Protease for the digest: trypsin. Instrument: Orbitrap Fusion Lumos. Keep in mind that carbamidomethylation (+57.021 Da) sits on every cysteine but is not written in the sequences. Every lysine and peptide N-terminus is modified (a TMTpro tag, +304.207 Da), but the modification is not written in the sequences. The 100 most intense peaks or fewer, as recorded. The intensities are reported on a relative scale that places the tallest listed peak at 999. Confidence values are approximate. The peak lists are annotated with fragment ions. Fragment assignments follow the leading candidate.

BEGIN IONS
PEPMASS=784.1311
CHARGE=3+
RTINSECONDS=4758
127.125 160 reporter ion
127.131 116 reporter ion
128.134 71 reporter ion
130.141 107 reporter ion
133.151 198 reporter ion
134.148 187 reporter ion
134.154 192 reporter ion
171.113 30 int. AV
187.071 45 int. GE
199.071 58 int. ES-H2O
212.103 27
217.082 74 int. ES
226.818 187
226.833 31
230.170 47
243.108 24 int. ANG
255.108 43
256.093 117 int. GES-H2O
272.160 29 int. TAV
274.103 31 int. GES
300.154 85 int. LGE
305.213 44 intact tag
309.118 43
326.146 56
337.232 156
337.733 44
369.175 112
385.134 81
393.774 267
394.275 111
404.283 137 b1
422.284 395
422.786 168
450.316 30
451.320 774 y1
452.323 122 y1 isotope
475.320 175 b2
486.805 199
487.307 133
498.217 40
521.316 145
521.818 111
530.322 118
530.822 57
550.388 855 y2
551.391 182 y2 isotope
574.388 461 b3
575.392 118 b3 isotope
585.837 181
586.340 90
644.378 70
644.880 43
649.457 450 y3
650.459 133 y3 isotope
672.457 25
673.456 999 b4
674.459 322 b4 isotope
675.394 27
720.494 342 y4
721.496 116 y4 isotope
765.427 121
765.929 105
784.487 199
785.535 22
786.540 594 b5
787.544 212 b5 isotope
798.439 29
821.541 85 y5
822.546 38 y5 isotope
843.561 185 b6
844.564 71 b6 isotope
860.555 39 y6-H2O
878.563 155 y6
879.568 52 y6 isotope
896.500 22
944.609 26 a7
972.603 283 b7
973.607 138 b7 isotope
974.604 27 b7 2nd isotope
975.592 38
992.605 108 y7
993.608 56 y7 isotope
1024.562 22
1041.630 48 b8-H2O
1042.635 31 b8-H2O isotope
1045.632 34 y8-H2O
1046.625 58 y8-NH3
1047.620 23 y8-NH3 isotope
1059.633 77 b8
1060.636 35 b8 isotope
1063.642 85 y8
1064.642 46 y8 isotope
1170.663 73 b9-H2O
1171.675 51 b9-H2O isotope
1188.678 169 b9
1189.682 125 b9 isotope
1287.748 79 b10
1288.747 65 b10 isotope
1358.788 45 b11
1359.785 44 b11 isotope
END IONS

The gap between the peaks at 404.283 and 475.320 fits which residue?
The peaks are 71.037 apart, matching alanine (A) with residue mass 71.037.

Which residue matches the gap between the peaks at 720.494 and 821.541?
That is a gap of 101.047, so it matches threonine (T) (residue mass 101.048).

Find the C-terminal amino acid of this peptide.
K, that is, lysine.

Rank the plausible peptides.
VAVVLGESEVANGTAVVK, 99%

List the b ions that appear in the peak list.
b1, b2, b3, b4, b5, b6, b7, b8, b9, b10 and b11.

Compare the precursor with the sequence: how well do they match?
A theoretical m/z of 784.1328 puts the error at -2.1 ppm.